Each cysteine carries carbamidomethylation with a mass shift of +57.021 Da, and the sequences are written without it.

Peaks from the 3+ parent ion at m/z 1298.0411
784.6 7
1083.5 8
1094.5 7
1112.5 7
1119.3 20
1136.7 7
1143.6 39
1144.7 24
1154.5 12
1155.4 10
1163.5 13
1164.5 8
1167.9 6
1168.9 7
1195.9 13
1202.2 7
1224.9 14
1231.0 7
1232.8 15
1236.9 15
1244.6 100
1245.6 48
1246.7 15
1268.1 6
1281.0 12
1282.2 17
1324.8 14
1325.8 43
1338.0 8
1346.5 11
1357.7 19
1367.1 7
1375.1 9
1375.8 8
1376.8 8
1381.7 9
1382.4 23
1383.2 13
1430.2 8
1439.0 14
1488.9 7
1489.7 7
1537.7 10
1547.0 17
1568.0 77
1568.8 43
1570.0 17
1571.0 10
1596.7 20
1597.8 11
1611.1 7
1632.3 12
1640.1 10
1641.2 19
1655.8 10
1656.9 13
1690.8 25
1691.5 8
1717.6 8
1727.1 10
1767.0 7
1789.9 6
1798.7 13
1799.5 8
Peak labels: 1143.6 (y(11)) | 1244.6 (y(12)) | 1357.7 (y(13)) | 1568.0 (y(15)) | 1083.5 (y(20)²⁺) | 1119.3 (y(21)²⁺) | 1168.9 (y(22)²⁺) | 1232.8 (y(23)²⁺) | 1282.2 (y(24)²⁺) | 1346.5 (y(25)²⁺) | 1381.7 (y(26)²⁺) | 1488.9 (y(28)²⁺) | 1596.7 (y(30)²⁺) | 1640.1 (y(31)²⁺) | 1690.8 (y(32)²⁺) | 1236.9 (y(36)³⁺) | 1655.8 (b(17)) | 1727.1 (b(18)) | 1163.5 (b(23)²⁺) | 1268.1 (b(25)²⁺) | 1324.8 (b(26)²⁺) | 1375.1 (b(27)²⁺) | 1112.5 (b(12)-H2O) | 1144.7 (y(11) 13C) | 1245.6 (y(12) 13C) | 1656.9 (b(17) 13C)
Best match: AIIGSATSTNTLAQVQVAQDNKIPLITPTGTNPTITNK [0.90]
PTMs: none
Molecular formula: C168H287N47O58
Bonds covered: 16 of 37
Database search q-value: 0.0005
Protein match: Branched-chain amino acid transport system substrate-binding protein (HNR31_002564, A0A7V9Z872)
Species: Thermaerobacillus caldiproteolyticus
Neutral mass: 3891.101 Da
Stretches of unproven order: A1-I2, I3-A6, T9-N10, T11-L12, Q19-I23, P24-L25, P28-K38

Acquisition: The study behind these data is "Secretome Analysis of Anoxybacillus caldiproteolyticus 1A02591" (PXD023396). Taxon: Thermaerobacillus caldiproteolyticus. Secreted proteases of a thermophilic deep-sea hydrothermal vent bacterium were surveyed to understand its role in organic nitrogen degradation. The strain was grown in casein medium and the culture supernatant proteome was analysed in a single run. Sample conditions: strain: 1A02591; material: culture supernatant (secretome); medium: casein medium (0.3% casein, 0.2% yeast extract, artificial seawater, pH 7.5); time: 12 h growth at 55°C; extract: TCA/acetone precipitated proteins, trypsin digest; genome: JAEILW000000000. Protease used: trypsin. How were the spectra acquired? On LTQ Orbitrap Elite, using CID. Fragment masses are of low resolution, good to about 0.5 m/z.